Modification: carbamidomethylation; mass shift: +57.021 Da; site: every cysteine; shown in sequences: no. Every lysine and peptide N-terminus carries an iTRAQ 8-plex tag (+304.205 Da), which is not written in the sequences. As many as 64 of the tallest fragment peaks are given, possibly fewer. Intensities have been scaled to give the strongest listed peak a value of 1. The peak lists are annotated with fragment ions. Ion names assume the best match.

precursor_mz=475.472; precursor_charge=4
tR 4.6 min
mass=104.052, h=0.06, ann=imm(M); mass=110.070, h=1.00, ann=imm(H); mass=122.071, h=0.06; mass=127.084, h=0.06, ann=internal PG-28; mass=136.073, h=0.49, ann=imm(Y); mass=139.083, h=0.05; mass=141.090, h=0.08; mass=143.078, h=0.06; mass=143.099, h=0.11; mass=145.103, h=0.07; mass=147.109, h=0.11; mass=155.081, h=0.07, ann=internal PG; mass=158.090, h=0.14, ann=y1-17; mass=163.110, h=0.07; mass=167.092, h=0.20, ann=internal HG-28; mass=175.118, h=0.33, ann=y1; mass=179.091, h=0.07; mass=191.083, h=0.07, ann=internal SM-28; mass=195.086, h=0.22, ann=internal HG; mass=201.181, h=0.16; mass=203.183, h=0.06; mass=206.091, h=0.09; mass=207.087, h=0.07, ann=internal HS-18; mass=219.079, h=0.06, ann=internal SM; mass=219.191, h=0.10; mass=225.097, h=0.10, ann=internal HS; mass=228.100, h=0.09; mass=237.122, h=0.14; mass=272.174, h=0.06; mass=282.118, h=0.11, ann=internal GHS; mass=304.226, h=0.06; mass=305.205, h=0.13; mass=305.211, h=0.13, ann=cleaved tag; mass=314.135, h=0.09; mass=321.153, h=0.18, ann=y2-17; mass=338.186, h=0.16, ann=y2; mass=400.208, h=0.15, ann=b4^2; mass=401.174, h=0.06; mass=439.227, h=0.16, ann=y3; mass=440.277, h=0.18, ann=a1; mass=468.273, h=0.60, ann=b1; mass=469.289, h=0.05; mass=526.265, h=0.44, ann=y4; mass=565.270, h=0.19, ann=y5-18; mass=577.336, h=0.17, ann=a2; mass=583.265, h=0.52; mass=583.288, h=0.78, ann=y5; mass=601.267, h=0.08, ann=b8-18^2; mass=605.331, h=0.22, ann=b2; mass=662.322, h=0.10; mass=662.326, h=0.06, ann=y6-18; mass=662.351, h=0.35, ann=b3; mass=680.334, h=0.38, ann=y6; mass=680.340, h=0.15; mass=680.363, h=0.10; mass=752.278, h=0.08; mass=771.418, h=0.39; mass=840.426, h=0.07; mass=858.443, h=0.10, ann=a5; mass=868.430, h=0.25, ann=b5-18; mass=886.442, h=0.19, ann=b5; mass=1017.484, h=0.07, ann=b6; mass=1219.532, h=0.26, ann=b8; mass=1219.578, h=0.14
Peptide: YHGHSMSDPGSTYR
Confidence in the match: 99%
Modifications: only the fixed ones; Formula: C74[13C]7H119N24[15N]O26S; Share of listed intensity explained: 71%; Backbone bonds with an ion: 12 of 13; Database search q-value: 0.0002; Residues the ladder does not order: S7-D8

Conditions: Organism(s): Arachis hypogaea. The digesting enzyme was trypsin. Mass spectrometer used: TripleTOF 5600.